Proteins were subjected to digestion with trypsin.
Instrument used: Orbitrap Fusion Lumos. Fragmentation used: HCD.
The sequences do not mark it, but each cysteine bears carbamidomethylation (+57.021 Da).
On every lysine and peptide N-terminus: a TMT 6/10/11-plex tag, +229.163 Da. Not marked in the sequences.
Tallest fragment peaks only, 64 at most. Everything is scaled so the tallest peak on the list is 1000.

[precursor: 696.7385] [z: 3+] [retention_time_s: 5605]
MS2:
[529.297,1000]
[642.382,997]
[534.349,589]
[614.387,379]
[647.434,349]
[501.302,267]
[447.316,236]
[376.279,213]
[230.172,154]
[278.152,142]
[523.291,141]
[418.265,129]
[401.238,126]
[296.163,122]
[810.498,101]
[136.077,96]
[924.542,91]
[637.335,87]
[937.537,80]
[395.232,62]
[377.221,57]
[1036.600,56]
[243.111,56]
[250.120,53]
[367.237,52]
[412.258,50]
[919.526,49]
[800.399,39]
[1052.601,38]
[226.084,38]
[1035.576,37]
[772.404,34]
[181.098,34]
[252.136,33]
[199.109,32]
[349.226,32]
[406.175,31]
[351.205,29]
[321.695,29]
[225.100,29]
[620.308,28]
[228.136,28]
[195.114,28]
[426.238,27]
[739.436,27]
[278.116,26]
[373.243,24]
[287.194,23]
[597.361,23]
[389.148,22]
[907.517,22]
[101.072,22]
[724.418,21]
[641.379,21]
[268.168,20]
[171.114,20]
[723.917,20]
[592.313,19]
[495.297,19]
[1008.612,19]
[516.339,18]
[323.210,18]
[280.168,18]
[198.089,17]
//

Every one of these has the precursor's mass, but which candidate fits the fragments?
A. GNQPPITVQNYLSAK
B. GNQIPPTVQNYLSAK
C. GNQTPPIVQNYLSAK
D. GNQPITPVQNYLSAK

It's B: GNQIPPTVQNYLSAK.

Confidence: firm
Fragment assignments: y1+ (376.28); y2+ (447.32); y3+ (534.35); y4+ (647.43); y5+ (810.50); y6+ (924.54); y7+ (1052.60); y11++ (723.92); b1+ (287.19); b2+ (401.24); b3+ (529.30); b4+ (642.38); b5+ (739.44); b7+ (937.54); b8+ (1036.60); y3-H2O+ (516.34); y6-NH3+ (907.52); y7-NH3+ (1035.58); b7-H2O+ (919.53); a2+ (373.24); a3+ (501.30); a4+ (614.39); a8+ (1008.61); int(PT-CO) (171.11); int(PT-H2O) (181.10); int(PP) (195.11); int(PT) (199.11); int(VQ) (228.14); int(NQ) (243.11); int(NY-CO) (250.12); int(NY) (278.12); int(PPT-H2O) (278.15); int(PPT) (296.16); int(PPTV) (395.23); int(QNY) (406.18); int(PTVQ) (426.24); int(PPTVQ) (523.29); int(PPTVQN) (637.34); immonium Q (101.07); immonium Y (136.08); tag ion (230.17); y11++ isotope (724.42)